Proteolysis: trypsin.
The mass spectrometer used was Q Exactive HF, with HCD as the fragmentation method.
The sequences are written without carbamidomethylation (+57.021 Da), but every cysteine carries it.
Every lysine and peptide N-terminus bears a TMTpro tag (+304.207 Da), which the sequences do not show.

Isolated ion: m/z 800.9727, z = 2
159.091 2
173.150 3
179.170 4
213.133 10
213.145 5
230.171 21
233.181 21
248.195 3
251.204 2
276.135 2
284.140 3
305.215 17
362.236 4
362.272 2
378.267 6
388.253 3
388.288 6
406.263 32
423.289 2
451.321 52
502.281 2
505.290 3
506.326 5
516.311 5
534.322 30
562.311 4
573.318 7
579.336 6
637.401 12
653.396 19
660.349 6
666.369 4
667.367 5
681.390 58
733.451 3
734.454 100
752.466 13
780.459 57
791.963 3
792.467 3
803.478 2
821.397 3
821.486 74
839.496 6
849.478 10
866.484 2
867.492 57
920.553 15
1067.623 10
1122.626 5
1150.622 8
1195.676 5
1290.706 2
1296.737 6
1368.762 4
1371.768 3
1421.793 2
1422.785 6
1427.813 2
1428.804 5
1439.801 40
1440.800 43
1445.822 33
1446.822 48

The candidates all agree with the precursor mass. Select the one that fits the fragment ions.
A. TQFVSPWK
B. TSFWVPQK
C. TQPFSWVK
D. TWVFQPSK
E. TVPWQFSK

Option A: TQFVSPWK.

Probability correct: 99%
Ions assigned: 159.091 immonium W, 276.135 QF internal, 284.140 PW internal, 305.215 cleaved tag, 378.267 a1, 406.263 b1, 451.321 y1, 506.326 a2, 516.311 b2-H2O, 534.322 b2, 637.401 y2, 653.396 a3, 681.390 b3, 734.454 y3, 752.466 a4, 780.459 b4, 791.963 parent-H2O 2+, 792.467 parent-H2O 2+ 13C, 803.478 y4-H2O, 821.486 y4, 839.496 a5, 849.478 b5-H2O, 867.492 b5, 920.553 y5, 1067.623 y6, 1122.626 a7, 1150.622 b7, 1195.676 y7